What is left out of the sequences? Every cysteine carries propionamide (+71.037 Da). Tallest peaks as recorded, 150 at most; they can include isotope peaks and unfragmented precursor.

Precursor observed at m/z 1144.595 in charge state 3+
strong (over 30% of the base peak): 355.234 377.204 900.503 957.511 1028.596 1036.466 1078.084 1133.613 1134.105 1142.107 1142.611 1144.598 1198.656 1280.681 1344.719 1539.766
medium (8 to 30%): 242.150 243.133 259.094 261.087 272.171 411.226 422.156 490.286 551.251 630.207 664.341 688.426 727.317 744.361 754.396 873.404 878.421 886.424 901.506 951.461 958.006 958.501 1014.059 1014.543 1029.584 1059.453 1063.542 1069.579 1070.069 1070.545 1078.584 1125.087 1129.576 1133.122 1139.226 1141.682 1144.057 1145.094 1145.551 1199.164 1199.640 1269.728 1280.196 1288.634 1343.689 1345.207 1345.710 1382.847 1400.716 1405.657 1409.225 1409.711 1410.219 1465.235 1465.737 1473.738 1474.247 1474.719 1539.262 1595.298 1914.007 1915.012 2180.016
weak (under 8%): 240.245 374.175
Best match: ILQMEEEYIQQLCEDIIQLKPDVVITEK
ID confidence: 99%
Mods: only the fixed ones | Molecular formula: C152H251N35O50S2 | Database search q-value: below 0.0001 | Residues whose order the peaks leave open: I1-Q3, C13-I16, P21-D22, T26-K28
Peak annotations:
242.15  internal LQ
259.09  internal EE
261.09  internal ME
355.23  b3
377.20  y3
411.23  internal PDVV
422.16  internal EEY
490.29  y4
688.43  y6
744.36  b6
873.40  b7
900.50  y8
901.51  y8 iso1
957.51  y16 2+
958.01  y16 2+ iso1
958.50  y16 2+ iso2
1014.06  y17 2+
1028.60  y9
1036.47  b8
1069.58  y18-NH3 2+
1078.08  y18 2+
1078.58  y18 2+ iso1
1133.12  y19-H2O 2+
1133.61  y19-NH3 2+
1134.11  y19-NH3 2+ iso1
1141.68  y10
1142.11  y19 2+
1142.61  y19 2+ iso1
1144.60  p 3+
1198.66  y20 2+
1199.16  y20 2+ iso1
1269.73  y11
1280.20  y21 2+
1344.72  y22 2+
1382.85  y12
1400.72  y23-NH3 2+
1405.66  b11
1409.23  y23 2+
1465.24  y24-NH3 2+
1465.74  y24-NH3 2+ iso1
1473.74  y24 2+
1474.25  y24 2+ iso1
1539.26  y25 2+
1539.77  y25 2+ iso1
1914.01  y16
1915.01  y16 iso1

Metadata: Species: Bos taurus. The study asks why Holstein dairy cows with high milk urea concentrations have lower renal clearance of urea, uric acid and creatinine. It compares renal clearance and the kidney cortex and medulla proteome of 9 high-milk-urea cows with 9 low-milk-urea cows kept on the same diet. Experimental condition: strain: German Holstein; material: kidney cortex and medulla; medium: total mixed ration, 15% crude protein. The digesting enzyme was trypsin. What were the spectra measured on? Q Exactive HF.